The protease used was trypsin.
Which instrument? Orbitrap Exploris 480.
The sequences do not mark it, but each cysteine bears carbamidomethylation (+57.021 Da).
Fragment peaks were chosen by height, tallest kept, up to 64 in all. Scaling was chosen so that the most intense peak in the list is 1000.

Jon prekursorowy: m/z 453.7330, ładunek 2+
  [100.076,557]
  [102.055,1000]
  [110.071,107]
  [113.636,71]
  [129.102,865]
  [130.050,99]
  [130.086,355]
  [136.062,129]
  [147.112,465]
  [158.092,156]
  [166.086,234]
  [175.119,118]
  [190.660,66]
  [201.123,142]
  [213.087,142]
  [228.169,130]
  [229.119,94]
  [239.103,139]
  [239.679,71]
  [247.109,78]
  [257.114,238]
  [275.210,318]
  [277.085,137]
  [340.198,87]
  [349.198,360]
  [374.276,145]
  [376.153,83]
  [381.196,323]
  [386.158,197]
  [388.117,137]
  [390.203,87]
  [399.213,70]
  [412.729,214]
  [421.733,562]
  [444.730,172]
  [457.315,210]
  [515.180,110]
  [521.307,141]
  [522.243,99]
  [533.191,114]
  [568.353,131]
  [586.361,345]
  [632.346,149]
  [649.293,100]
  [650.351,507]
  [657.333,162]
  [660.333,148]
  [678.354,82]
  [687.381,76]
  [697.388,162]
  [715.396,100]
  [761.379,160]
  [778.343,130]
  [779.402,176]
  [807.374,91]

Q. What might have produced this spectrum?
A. [+27.9949]-VEEM[+15.9949]VKK - high

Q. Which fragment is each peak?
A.
100.076  a1
102.055  E immonium
129.102  y1-H2O
130.086  y1-NH3
147.112  y1
229.119  a2
239.103  b2-H2O
257.114  b2
275.210  y2
374.276  y3
376.153  internal EM[+15.9949]V
381.196  y6-H2O++
386.158  b3
390.203  y6++
421.733  prec-CH4SO++
444.730  prec-H2O++
457.315  y4-CH4SO
515.180  b4-H2O
521.307  y4
533.191  b4
586.361  y5-CH4SO
632.346  y5-H2O
650.351  y5
715.396  y6-CH4SO
761.379  y6-H2O
779.402  y6

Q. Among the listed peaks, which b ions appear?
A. b2, b3 and b4.